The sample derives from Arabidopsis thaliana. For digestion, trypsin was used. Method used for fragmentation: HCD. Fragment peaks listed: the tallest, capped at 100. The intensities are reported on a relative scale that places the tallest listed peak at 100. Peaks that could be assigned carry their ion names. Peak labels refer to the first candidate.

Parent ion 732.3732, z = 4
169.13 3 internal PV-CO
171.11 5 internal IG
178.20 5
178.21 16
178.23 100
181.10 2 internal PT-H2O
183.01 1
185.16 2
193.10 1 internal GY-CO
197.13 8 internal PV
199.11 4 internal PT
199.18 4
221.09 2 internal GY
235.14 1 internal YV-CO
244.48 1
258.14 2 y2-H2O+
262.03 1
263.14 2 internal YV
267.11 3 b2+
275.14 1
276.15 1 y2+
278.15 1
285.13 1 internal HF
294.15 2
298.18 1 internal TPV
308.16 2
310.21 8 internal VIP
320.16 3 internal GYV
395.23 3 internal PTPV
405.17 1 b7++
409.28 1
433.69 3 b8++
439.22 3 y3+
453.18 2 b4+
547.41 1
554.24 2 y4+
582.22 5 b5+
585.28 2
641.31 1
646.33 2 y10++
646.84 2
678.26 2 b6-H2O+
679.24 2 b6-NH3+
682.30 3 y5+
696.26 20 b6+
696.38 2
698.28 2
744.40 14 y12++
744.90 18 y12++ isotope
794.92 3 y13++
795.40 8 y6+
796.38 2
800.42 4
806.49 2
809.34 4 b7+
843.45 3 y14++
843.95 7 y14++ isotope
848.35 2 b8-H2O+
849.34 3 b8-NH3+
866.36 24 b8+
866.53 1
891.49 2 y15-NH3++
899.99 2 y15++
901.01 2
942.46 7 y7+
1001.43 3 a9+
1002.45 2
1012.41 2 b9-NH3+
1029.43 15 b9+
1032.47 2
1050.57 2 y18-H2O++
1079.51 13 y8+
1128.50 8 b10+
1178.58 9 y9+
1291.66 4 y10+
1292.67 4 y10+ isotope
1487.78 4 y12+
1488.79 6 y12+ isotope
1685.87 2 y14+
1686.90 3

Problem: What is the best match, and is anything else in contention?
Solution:
- HEDAENIGYVIPTPVIVHFIQDYEK: very high, 99%

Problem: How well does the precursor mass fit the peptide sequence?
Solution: The m/z should be 732.3710 in theory, so the error is +3.0 ppm.

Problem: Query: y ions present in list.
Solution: y2, y3, y4, y5, y6, y7, y8, y9, y10, y12, y13, y14 and y15.

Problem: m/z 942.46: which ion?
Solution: The signal at m/z 942.46 corresponds to y7+, namely the last 7 residues (FIQDYEK), charge 1+.